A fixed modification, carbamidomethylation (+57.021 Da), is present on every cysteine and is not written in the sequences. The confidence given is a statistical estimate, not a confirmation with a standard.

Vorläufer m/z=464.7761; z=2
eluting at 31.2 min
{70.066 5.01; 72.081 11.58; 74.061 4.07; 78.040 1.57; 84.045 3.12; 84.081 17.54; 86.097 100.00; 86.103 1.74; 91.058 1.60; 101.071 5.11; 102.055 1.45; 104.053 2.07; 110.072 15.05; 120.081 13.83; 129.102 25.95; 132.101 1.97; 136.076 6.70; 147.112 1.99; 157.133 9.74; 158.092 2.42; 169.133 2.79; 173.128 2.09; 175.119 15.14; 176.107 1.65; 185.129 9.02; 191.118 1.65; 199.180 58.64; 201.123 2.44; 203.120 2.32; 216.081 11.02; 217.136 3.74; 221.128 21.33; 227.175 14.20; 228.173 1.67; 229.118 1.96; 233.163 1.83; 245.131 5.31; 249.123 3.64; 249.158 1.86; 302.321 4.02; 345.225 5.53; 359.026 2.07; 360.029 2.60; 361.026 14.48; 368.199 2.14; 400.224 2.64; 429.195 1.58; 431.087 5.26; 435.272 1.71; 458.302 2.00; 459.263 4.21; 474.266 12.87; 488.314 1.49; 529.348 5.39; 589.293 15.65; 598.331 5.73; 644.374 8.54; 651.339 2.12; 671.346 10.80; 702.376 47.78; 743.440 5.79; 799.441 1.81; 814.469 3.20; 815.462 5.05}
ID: LILDEAVR
Conf.: 0.99
Modifications: none | Formula: C41H73N11O13 | Monoisotopic mass: 927.5389 Da | Error: -1.4 ppm | Matched intensity: 53% | Cleavages seen: 6 of 7
Peak labels: 72.081 = immonium V, 84.045 = immonium E-H2O, 86.097 = immonium L/I, 102.055 = immonium E, 158.092 = y1-NH3, 175.119 = y1, 199.180 = a2, 201.123 = LD-CO internal, 227.175 = b2, 229.118 = LD internal, 345.225 = y3, 429.195 = LDEA internal, 474.266 = y4, 589.293 = y5, 702.376 = y6, 815.462 = y7

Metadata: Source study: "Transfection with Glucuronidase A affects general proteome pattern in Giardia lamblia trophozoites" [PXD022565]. The sample analysed here came from Giardia duodenalis assemblage B. Conditions of this sample: strain: WBC6; material: trophozoites; genotype: wild type (untransfected); medium: modified TYI-S-33. The peptides come from proteins digested with trypsin. Spectra were acquired by HCD fragmentation; the instrument was Q Exactive HF.